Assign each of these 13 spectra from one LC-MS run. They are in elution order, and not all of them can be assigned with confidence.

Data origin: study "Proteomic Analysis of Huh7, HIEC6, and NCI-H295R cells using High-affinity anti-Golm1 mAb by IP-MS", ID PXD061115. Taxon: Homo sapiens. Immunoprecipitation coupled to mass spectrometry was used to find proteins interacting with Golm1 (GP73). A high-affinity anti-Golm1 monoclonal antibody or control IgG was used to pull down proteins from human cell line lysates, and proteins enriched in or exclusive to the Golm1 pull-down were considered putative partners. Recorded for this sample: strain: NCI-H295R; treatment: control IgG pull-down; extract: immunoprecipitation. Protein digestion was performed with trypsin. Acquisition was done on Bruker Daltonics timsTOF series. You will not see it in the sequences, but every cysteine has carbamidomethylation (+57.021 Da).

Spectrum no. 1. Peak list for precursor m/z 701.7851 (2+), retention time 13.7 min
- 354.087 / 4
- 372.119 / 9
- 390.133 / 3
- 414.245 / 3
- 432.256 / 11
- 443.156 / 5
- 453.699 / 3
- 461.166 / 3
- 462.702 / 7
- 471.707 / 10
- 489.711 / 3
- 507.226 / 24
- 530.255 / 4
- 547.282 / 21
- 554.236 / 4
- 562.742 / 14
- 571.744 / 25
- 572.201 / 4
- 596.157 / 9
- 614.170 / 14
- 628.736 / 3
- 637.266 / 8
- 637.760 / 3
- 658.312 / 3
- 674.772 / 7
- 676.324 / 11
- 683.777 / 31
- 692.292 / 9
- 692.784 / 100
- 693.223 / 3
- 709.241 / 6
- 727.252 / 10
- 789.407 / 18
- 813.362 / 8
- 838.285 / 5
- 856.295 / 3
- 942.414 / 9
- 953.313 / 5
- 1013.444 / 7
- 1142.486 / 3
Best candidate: EMEAELEDERK and an aluminium ion in place of three protons (+23.958 Da), position not fixed by the fragments, very likely
Protein: Myosin-9 (MYH9, P35579)
Species: Homo sapiens
Assignments: 692.784 prec-H2O^2, 571.744 y9^2, 507.226 y8^2, 547.282 y4, 789.407 y6, 614.170 b5, 562.742 y9-H2O^2, 676.324 y5, 432.256 y3, 727.252 b6, 471.707 y7^2, 596.157 b5-H2O, 372.119 b3-H2O, 942.414 y7, 637.266 y10^2, 1013.444 y8, 462.702 y7-H2O^2, 709.241 b6-H2O, 838.285 b7-H2O, 953.313 b8-H2O, 443.156 b4-H2O, 354.087 int. EAE[Cation:Al], 530.255 y4-NH3, 1142.486 y9, 414.245 y3-H2O, 658.312 y5-H2O, 856.295 b7, 628.736 b10^2, 390.133 b3, 461.166 b4

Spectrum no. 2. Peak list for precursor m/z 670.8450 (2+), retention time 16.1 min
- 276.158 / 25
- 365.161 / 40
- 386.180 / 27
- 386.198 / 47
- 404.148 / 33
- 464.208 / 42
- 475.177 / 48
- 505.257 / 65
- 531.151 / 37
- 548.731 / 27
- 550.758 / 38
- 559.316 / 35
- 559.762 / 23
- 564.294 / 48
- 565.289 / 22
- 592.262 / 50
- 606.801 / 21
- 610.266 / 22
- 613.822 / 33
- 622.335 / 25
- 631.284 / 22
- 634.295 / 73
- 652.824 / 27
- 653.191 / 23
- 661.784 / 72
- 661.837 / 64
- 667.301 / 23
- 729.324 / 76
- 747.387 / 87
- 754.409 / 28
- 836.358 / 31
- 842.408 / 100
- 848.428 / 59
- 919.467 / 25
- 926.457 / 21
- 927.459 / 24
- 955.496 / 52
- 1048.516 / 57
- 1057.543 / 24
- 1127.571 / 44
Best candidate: NVATLLHQSSDR, near certain
PTMs: none
Monoisotopic mass: 1339.6844 Da
Bonds covered: 7 of 11
Protein: Myosin-10 (MYH10, P35580)
Species: Homo sapiens
Assignments: 842.408 y7, 729.324 y6, 661.837 prec-H2O^2, 955.496 y8, 592.262 y5, 564.294 y10^2, 386.198 b4, 1127.571 y10, 464.208 y4, 365.161 y6^2, 613.822 y11^2

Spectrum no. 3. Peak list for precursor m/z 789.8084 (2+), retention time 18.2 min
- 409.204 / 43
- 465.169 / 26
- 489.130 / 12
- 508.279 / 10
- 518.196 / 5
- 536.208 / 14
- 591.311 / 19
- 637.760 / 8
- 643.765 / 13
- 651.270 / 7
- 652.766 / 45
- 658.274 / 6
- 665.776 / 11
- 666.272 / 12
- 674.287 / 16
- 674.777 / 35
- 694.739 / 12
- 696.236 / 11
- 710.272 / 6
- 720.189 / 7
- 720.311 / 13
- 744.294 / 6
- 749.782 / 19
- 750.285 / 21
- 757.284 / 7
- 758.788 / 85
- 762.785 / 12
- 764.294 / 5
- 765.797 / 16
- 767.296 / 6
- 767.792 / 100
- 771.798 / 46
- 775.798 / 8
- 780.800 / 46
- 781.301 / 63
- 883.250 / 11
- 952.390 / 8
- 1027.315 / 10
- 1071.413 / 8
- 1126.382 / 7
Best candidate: DDPHACYSTVFDK and an aluminium ion in place of three protons (+23.958 Da), position not fixed by the fragments, very likely
Protein: Albumin (ALB, P02769)
Species: Bos taurus
Assignments: 781.301 prec-NH3^2, 780.800 prec-H2O^2, 409.204 y3, 591.311 y5-H2O, 720.311 y12^2, 489.130 b4, 883.250 b7, 508.279 y4, 720.189 b6

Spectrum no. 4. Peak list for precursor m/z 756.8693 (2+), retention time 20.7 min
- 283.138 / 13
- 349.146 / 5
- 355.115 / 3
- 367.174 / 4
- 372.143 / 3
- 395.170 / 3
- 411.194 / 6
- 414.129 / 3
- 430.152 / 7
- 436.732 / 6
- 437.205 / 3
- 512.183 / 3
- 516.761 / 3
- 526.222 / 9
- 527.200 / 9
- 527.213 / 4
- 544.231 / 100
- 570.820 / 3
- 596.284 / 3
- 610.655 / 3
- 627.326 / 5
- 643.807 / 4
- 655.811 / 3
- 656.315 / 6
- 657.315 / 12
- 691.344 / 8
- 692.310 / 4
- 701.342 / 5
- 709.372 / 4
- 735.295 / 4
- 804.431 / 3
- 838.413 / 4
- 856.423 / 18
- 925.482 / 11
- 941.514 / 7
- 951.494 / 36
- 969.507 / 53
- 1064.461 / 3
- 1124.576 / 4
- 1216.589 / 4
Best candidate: FLSNGHVTIPGQQD, toss-up
Assignments: 544.231 y5, 969.507 b9, 951.494 b9-H2O, 856.423 b8, 283.138 int. PGQ, 657.315 y6, 526.222 y5-H2O, 527.200 y5-NH3, 430.152 y4-NH3, 941.514 a9, 656.315 b6, 411.194 int. PGQQ, 838.413 b8-H2O

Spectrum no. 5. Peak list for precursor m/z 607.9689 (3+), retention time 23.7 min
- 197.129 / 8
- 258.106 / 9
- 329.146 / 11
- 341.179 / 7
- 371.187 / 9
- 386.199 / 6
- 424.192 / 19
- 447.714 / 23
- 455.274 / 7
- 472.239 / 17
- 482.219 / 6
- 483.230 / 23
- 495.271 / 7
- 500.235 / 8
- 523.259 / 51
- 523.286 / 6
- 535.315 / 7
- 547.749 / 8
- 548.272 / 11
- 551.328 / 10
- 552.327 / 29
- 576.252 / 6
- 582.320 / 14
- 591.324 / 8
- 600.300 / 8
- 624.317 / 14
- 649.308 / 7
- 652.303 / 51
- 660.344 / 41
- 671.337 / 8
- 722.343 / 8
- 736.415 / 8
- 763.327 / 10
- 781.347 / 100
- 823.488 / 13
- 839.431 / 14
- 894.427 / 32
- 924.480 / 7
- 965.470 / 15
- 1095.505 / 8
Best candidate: unassigned

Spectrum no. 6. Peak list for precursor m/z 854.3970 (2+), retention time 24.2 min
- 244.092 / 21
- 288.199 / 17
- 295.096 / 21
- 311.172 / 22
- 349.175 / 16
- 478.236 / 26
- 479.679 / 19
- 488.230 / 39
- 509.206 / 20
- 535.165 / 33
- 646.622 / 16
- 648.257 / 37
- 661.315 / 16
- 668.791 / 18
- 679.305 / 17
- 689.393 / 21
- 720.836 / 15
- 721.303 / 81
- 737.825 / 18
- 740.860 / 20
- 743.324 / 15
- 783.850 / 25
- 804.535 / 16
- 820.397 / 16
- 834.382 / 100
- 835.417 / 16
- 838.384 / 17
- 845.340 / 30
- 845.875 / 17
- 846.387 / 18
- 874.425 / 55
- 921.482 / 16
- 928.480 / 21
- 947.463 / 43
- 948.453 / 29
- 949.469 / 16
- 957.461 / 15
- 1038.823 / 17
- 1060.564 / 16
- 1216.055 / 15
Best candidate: M[Oxidation]EEEILLLEDQN[Deamidated]SK, toss-up / M[Oxidation]EEEILLLEDQ[Deamidated]NSK, long shot
Assignments for the first candidate: 834.382 y7, 721.303 y6, 874.425 b7, 947.463 y8, 648.257 b5, 535.165 b4, 244.092 int. DQ, 845.875 prec-NH3^2, 349.175 y3, 1060.564 y9, 743.324 b6-H2O

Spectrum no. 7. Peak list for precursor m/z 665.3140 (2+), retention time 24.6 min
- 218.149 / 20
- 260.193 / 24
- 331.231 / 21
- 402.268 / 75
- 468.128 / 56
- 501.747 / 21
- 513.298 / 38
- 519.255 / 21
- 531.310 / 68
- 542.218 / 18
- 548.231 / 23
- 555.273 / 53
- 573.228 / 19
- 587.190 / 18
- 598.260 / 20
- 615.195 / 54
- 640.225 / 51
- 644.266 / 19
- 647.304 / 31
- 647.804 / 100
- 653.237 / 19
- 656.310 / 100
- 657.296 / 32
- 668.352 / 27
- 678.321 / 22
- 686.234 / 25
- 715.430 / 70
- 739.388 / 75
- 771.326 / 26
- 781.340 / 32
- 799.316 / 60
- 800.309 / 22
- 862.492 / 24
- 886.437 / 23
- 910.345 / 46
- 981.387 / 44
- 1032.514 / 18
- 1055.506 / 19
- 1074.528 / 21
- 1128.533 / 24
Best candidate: EQADFALEALAK + an aluminium ion in place of three protons (+23.958 Da) (site open), toss-up / EQADFAIEALAK with an aluminium ion in place of three protons (+23.958 Da) (unlocalised), toss-up
Assignments for the first candidate: 656.310 prec-H2O^2, 402.268 y4, 715.430 y7, 531.310 y5, 799.316 b7, 468.128 b4, 615.195 b5, 910.345 b8-H2O, 981.387 b9-H2O, 513.298 y5-H2O, 686.234 b6, 862.492 y8, 331.231 y3, 218.149 y2

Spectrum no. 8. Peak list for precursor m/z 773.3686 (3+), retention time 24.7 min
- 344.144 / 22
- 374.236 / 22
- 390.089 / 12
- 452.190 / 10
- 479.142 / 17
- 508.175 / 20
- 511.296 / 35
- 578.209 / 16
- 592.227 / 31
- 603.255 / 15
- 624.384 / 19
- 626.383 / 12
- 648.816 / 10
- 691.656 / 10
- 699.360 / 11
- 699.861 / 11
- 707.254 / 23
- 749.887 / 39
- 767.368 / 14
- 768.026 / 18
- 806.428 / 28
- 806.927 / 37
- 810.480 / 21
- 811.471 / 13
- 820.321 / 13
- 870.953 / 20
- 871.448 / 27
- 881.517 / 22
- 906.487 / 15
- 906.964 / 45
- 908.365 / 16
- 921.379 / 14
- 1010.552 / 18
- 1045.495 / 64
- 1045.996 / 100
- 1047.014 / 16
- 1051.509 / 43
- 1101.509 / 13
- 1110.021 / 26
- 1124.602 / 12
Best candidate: VEDM[Dioxidation]AELTCLNEASVLHNLK, very likely
PTMs: dioxidation on M4
Monoisotopic mass: 2317.0930 Da
Bonds covered: 14 of 19
Assignments: 1045.996 y18^2 isotope, 1045.495 y18^2, 749.887 y13^2, 806.927 y14^2 isotope, 511.296 y4, 806.428 y14^2, 871.448 y15^2 isotope, 1110.021 y19^2, 707.254 b6, 374.236 y3, 344.144 b3, 881.517 y8, 810.480 y7, 870.953 y15^2, 624.384 y5, 1010.552 y9, 479.142 int. EDM[Dioxidation]A, 578.209 b5, 767.368 prec-H2O^3, 921.379 b8, 1101.509 y19-NH3^2, 1124.602 y10, 699.861 y12^2 isotope, 699.360 y12^2

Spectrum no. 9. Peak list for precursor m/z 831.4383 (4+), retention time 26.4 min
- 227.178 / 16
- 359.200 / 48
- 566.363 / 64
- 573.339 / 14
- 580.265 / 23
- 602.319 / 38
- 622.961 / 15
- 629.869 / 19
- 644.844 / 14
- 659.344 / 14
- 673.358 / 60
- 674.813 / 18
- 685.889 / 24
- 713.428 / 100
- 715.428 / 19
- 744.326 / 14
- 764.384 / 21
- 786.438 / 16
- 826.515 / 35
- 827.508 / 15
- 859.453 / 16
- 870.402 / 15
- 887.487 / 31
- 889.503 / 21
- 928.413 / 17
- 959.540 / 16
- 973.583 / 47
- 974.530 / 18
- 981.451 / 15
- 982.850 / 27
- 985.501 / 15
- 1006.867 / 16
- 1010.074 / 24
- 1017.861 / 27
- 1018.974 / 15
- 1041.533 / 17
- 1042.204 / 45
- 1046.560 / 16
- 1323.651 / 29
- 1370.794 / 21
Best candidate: TVAP[Oxidation]STCSKPTCPPPELLGGPSVFIFPPKPK, long shot / TVAPSTCSKP[Oxidation]TCPPPELLGGPSVFIFPPKPK, long shot / TVAPSTCSKPTCP[Oxidation]PPELLGGPSVFIFPPKPK, long shot / TVAPSTCSKPTCPP[Oxidation]PELLGGPSVFIFPPKPK, long shot
Assignments for the first candidate: 713.428 y6, 566.363 y5, 973.583 y8, 826.515 y7, 1017.861 y28^3, 685.889 y13^2, 1370.794 y13, 1041.533 y29^3

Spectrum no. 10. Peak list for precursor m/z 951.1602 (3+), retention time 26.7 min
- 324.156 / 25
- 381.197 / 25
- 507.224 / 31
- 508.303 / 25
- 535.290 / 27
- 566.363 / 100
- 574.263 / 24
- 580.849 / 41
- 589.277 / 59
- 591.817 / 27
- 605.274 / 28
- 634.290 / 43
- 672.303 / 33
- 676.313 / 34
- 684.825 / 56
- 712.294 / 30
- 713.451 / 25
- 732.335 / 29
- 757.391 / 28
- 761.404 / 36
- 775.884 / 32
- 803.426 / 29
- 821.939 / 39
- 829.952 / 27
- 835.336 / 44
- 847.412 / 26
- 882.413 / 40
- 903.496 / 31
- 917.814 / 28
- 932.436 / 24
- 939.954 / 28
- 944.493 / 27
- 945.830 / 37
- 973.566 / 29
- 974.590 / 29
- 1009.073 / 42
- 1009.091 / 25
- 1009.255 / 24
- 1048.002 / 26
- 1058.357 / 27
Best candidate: TCSKPTCPPPELLGGPSVFIFPPKPK, toss-up
Assignments: 566.363 y5, 835.336 b7, 1009.073 y19^2, 939.954 b18^2, 324.156 int. PPE, 574.263 b5

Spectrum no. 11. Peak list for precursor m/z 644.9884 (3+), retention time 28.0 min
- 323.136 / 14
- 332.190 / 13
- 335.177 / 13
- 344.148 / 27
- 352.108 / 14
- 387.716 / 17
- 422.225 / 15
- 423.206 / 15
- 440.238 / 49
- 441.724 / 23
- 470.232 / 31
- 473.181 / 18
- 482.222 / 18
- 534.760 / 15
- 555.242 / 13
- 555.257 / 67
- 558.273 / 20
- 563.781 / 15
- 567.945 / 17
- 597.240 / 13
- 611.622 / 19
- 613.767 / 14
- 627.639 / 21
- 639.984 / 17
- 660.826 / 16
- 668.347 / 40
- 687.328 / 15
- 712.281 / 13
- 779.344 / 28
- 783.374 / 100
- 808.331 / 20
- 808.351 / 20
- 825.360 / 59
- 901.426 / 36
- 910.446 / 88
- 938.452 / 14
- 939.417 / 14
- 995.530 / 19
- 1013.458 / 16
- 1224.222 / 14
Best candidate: LQ[Ammonia-loss]QELDDLLVDLDHQR, long shot / LQQ[Ammonia-loss]ELDDLLVDLDHQR, long shot
Assignments for the first candidate: 783.374 y6, 910.446 y15^2, 555.257 y4, 825.360 b7, 440.238 y3, 668.347 y5, 901.426 y15-H2O^2, 344.148 int. LDD, 441.724 y7^2, 808.331 b7-NH3, 995.530 y8, 482.222 b4, 660.826 y11-H2O^2, 423.206 y3-NH3, 422.225 y3-H2O, 938.452 b8, 335.177 b3-H2O

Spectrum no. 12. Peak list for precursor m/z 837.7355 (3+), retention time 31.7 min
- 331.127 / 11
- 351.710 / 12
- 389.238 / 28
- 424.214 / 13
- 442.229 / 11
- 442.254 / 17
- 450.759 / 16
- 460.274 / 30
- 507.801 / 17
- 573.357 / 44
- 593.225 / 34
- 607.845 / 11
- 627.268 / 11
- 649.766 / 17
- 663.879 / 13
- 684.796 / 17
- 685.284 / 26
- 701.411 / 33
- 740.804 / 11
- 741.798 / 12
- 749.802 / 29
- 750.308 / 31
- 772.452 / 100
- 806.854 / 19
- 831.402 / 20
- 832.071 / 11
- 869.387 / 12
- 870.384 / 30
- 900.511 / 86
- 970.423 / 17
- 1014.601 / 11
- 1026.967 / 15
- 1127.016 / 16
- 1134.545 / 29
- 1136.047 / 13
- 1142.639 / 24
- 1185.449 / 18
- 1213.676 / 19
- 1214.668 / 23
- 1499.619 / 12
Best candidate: LEGDSTDLSDQIAELQAQIAELK and an aluminium ion in place of three protons (+23.958 Da), position not fixed by the fragments, toss-up
Assignments: 772.452 y7, 900.511 y8, 573.357 y5, 701.411 y6, 460.274 y4, 389.238 y3, 1142.639 y10, 1214.668 y11 isotope, 1213.676 y11, 1185.449 b11, 450.759 y8^2, 663.879 y12^2, 442.229 int. QIAE

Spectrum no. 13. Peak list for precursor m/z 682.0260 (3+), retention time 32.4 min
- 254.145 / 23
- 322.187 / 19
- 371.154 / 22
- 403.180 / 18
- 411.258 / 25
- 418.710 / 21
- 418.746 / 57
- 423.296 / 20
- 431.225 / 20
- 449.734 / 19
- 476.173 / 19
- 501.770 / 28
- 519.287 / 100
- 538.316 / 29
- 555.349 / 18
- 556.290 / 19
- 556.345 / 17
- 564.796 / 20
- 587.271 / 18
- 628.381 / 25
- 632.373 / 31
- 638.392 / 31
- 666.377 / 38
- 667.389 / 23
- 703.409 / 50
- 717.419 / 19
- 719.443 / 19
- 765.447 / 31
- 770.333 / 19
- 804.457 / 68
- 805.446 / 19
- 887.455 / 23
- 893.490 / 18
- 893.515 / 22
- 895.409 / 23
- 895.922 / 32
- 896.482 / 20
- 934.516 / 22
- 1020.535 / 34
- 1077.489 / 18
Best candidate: [Delta:H(2)C(2)]-IIGLDQVAGMSETALPGAFK, very likely
PTMs: an acetaldehyde adduct on the N-terminus
Monoisotopic mass: 2043.0711 Da
Bonds covered: 10 of 19
Protein: Myosin-9 (MYH9, P35579)
Species: Homo sapiens
Assignments: 519.287 y5, 804.457 y8, 703.409 y7, 666.377 b6, 1020.535 y10, 632.373 y6, 765.447 b7, 538.316 b5, 501.770 y10-H2O^2, 887.455 y18-H2O^2, 893.515 b9, 423.296 b4